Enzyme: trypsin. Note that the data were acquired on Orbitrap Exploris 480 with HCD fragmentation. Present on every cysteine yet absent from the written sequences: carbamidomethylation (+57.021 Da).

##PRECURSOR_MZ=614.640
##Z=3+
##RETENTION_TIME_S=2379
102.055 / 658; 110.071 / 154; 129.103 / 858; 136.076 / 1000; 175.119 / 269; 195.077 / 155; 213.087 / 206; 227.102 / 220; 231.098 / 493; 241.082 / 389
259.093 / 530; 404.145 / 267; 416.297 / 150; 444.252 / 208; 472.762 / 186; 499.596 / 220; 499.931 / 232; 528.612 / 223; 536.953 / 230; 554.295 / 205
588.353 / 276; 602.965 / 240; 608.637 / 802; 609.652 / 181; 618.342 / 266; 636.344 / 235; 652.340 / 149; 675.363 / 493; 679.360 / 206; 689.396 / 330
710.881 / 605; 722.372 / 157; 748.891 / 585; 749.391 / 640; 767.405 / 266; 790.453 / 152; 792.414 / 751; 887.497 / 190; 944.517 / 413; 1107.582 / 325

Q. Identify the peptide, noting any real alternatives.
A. EEYANKYGPTTGDKIR
Probability: 0.99
Runners-up: nothing close

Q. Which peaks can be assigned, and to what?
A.
102.06 → a1+
136.08 → imm. Y
175.12 → y1+
231.10 → a2+
241.08 → b2-H2O+
259.09 → b2+
404.15 → b3-H2O+
416.30 → y3+
444.25 → y8++
472.76 → y9++
528.61 → y14+++
554.30 → y10++
588.35 → y5+
608.64 → precursor-H2O+++
618.34 → y11++
675.36 → y12++
689.40 → y6+
710.88 → y13++
792.41 → y14++
887.50 → y8+
944.52 → y9+
1107.58 → y10+